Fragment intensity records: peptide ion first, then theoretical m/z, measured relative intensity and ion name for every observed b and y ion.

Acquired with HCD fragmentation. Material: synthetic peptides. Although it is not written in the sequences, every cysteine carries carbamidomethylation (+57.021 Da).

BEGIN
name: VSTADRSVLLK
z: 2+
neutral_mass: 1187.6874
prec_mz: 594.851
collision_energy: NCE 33
Mass	Height (%)	assignment
147.113	66	y1
187.108	13	b2
260.197	41	y2
358.245	3	y6 2+
359.180	3	b7 2+
373.281	10	y3
408.714	5	b8 2+
465.256	3	b9 2+
472.349	1	y4
474.219	2	b5
501.801	12	y9 2+
545.317	28	y10 2+
559.381	2	y5
630.321	9	b6
715.482	9	y6
717.353	18	b7
816.421	53	b8
929.505	100	b9
1002.594	28	y9
1042.589	45	b10
1089.626	34	y10
END

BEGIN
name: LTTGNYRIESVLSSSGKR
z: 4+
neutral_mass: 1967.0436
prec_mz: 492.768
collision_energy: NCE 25
Mass	Height (%)	assignment
215.139	19	b2
267.653	1	y5 2+
311.169	4	y6 2+
360.235	2	y3
367.711	5	y7 2+
447.267	3	y4
460.762	2	y9 2+
532.622	2	y14 3+
534.299	5	y5
551.629	13	y15 3+
585.311	100	y16 3+
598.651	1	b17 3+
618.994	46	y17 3+
621.331	15	y6
734.416	4	y7
826.939	4	y15 2+
END

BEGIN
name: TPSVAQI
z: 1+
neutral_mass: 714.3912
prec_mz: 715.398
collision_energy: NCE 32
Mass	Height (%)	assignment
199.108	80	b2
260.160	20	y2
286.140	71	b3
331.198	18	y3
385.208	77	b4
430.266	11	y4
456.245	100	b5
584.304	94	b6
614.351	14	y6
END

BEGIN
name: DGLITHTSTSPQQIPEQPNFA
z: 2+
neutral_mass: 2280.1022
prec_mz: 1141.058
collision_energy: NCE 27
Mass	Height (%)	assignment
286.140	2	b3
448.219	69	y4
576.278	6	y5
683.833	4	b13 2+
738.378	3	b7
802.373	100	y7
825.410	3	b8
915.457	8	y8
926.458	4	b9
1013.490	13	b10
1096.535	5	b20 2+
1238.601	4	b12
1268.627	5	y11
1366.660	7	b13
1479.744	29	b14
END